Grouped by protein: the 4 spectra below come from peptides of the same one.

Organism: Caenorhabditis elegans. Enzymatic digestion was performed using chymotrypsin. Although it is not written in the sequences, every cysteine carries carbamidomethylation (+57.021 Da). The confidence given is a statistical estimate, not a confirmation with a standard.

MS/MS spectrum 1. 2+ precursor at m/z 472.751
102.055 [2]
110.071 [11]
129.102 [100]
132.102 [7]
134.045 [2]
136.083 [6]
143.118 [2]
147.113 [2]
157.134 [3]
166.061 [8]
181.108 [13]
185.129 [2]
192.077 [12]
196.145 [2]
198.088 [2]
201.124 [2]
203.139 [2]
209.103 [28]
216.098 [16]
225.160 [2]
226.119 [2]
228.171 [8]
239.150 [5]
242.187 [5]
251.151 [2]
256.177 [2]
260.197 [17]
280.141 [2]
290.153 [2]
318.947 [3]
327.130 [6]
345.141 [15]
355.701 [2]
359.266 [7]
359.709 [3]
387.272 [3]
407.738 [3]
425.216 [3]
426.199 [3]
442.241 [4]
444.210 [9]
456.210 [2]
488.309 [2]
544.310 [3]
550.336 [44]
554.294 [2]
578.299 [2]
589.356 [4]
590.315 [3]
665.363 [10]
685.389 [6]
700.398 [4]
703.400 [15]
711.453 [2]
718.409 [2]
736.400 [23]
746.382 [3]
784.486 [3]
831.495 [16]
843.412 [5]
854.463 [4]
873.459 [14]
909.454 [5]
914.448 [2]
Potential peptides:
* AHADVRIY - very high
Interpreted peaks:
- immonium H, 110.071
- a2, 181.108
- b4^2+, 198.088
- b2, 209.103
- b3, 280.141
- int(ADVR), 442.241
- y4, 550.336
- y5, 665.363
- y6, 736.400
- y7, 873.459

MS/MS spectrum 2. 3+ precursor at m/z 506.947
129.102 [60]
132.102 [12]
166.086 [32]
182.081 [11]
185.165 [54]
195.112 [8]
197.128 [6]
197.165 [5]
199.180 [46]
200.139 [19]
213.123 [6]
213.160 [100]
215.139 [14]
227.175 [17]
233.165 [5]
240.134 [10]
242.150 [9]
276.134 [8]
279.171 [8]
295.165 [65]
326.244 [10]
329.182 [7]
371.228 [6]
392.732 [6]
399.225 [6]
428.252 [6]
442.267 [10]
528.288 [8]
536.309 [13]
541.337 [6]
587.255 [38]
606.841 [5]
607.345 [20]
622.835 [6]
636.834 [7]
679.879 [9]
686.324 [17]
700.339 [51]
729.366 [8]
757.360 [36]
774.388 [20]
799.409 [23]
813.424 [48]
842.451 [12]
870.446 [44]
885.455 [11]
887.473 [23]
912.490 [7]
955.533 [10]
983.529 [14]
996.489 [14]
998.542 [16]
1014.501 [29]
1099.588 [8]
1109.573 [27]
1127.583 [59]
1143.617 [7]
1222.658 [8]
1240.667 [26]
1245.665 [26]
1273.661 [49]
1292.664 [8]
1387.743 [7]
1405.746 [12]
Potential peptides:
* ILNRGSGDVAKELF - very high
Interpreted peaks:
- y1, 166.086
- a2, 199.180
- b2, 227.175
- y2, 279.171
- int(AKE), 329.182
- int(KEL), 371.228
- int(VAKE), 428.252
- int(AKEL), 442.267
- y4, 536.309
- y5, 607.345
- b8, 813.424
- b9, 912.490
- a10, 955.533
- b10, 983.529
- b12-H2O, 1222.658
- b12, 1240.667
- y12, 1292.664
- y13-H2O, 1387.743
- y13, 1405.746

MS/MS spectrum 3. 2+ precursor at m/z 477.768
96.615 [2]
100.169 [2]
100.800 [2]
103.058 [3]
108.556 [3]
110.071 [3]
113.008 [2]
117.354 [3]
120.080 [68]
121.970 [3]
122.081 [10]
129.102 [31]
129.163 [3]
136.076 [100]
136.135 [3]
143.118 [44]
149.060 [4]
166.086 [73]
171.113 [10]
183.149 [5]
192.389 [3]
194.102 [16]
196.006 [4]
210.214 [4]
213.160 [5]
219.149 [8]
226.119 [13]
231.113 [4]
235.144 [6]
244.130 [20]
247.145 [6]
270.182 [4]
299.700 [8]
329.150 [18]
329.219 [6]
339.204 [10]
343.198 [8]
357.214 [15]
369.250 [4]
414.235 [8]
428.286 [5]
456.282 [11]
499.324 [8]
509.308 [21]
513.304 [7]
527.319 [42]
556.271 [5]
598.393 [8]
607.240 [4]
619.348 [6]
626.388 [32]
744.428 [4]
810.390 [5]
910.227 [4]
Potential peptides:
* GLDKIVYF - very high
Interpreted peaks:
- immonium F, 120.080
- immonium Y, 136.076
- a2, 143.118
- y1, 166.086
- b2, 171.113
- int(IV), 213.160
- int(DK), 244.130
- y2, 329.150
- int(LDK), 357.214
- b4, 414.235
- int(DKIV), 456.282
- a5, 499.324
- b5-H2O, 509.308
- b5, 527.319
- a6, 598.393
- b6, 626.388

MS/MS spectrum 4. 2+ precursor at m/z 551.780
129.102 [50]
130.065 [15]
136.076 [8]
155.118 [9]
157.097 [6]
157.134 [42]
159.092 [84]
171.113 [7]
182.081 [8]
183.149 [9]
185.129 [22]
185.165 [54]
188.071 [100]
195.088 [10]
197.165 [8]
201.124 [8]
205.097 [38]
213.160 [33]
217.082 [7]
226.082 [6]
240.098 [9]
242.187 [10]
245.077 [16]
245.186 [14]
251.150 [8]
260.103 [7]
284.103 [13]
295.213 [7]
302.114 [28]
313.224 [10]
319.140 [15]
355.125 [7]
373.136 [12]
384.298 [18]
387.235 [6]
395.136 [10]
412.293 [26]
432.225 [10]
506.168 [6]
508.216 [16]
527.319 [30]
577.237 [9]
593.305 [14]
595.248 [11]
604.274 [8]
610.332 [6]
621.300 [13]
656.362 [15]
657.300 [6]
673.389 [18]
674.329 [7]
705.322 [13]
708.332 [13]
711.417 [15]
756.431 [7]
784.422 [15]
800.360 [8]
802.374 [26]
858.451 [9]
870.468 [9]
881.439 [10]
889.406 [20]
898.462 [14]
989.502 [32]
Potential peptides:
* KLAVDEQNW - very high
Interpreted peaks:
- immonium W, 159.092
- y1, 205.097
- b2, 242.187
- b3-H2O, 295.213
- y2-NH3, 302.114
- b3, 313.224
- y2, 319.140
- int(DEQ-H2O), 355.125
- int(DEQ), 373.136
- a4, 384.298
- b4, 412.293
- b5, 527.319
- b6, 656.362
- b7, 784.422
- a8, 870.468
- b8-NH3, 881.439
- b8, 898.462

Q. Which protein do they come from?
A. Peptidase M3A/M3B catalytic domain-containing protein (eelo-2, O62512).

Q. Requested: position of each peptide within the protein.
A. KLAVDEQNW (273-281), AHADVRIY (463-470), GLDKIVYF (511-518), ILNRGSGDVAKELF (724-737).

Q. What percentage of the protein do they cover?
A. Coverage by residue: 39 of 772 (5%).